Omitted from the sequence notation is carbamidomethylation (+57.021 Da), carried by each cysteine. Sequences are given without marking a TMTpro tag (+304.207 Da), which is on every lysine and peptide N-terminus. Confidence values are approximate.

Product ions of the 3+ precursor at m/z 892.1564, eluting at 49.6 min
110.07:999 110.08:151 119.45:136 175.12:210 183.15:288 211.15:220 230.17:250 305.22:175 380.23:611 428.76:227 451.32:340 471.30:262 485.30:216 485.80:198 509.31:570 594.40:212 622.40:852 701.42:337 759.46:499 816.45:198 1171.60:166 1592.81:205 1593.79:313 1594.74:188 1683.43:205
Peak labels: 110.07 imm H; 175.12 y1; 183.15 PL-28 internal; 211.15 PL internal; 305.22 intact tag; 380.23 b4^2; 428.76 b5^2; 485.30 b6^2; 509.31 b2; 594.40 a3; 622.40 b3; 701.42 y6; 759.46 b4; 816.45 y7; 1592.81 y17
Candidate peptides:
1) GFIHPLLPGGPGGPGAEDVAVWAR (good, 90%)
Bonds covered: 9 of 23
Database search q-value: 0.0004
Source protein: Multiple epidermal growth factor-like domains protein 8 (Megf8, P60882)
Taxon: Mus musculus
Residues the ladder does not order: G1-F2, P8-E17, V19-A23

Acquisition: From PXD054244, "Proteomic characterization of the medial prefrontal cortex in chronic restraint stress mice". The sample analysed here came from Mus musculus. Recorded for this sample: material: medial prefrontal cortex. Protease: trypsin. Data acquired on Orbitrap Fusion Lumos.